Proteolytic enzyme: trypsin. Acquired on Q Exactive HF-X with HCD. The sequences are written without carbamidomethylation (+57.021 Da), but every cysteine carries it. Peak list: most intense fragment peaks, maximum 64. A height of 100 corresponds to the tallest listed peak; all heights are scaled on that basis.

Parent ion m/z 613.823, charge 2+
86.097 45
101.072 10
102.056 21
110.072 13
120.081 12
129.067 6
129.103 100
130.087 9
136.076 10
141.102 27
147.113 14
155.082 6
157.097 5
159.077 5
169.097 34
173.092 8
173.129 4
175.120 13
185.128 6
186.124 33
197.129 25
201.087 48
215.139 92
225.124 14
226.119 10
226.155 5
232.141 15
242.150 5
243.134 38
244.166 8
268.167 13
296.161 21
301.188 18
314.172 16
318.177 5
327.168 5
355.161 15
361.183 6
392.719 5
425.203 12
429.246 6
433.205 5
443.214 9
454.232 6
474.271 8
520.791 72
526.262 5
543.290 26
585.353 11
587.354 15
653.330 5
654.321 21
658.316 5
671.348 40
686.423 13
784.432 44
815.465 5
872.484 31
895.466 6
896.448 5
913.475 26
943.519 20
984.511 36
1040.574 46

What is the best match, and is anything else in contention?
ELAEIQNQGPK
Estimated probability: 99%

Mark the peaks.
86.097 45 immonium L/I
101.072 10 immonium Q
102.056 21 a1
110.072 13 ?
120.081 12 ?
129.067 6 ?
129.103 100 y1-18
130.087 9 y1-17
136.076 10 ?
141.102 27 ?
147.113 14 y1
155.082 6 internal GP
157.097 5 ?
159.077 5 ?
169.097 34 ?
173.092 8 internal AE-28
173.129 4 ?
175.120 13 ?
185.128 6 internal LA
186.124 33 ?
197.129 25 ?
201.087 48 internal AE
215.139 92 a2
225.124 14 b2-18
226.119 10 ?
226.155 5 y2-18
232.141 15 ?
242.150 5 internal IQ
243.134 38 b2
244.166 8 y2
268.167 13 ?
296.161 21 b3-18
301.188 18 y3
314.172 16 b3
318.177 5 ?
327.168 5 ?
355.161 15 ?
361.183 6 ?
392.719 5 y7(2+)
425.203 12 b4-18
429.246 6 y4
433.205 5 ?
443.214 9 b4
454.232 6 ?
474.271 8 ?
520.791 72 ?
526.262 5 y5-17
543.290 26 y5
585.353 11 ?
587.354 15 ?
653.330 5 ?
654.321 21 y6-17
658.316 5 ?
671.348 40 y6
686.423 13 ?
784.432 44 y7
815.465 5 ?
872.484 31 ?
895.466 6 y8-18
896.448 5 y8-17
913.475 26 y8
943.519 20 ?
984.511 36 y9
1040.574 46 ?
Likely co-fragmented peptide: GKPAGEVLLEGR, charge 2, m/z 613.35; its peaks: y1 at 175.120, b2 at 186.124, y2 at 232.141, y3 at 361.183, y4 at 474.271, y5 at 587.354, y6 at 686.423, y7 at 815.465, y8 at 872.484, y9 at 943.519, y10 at 1040.574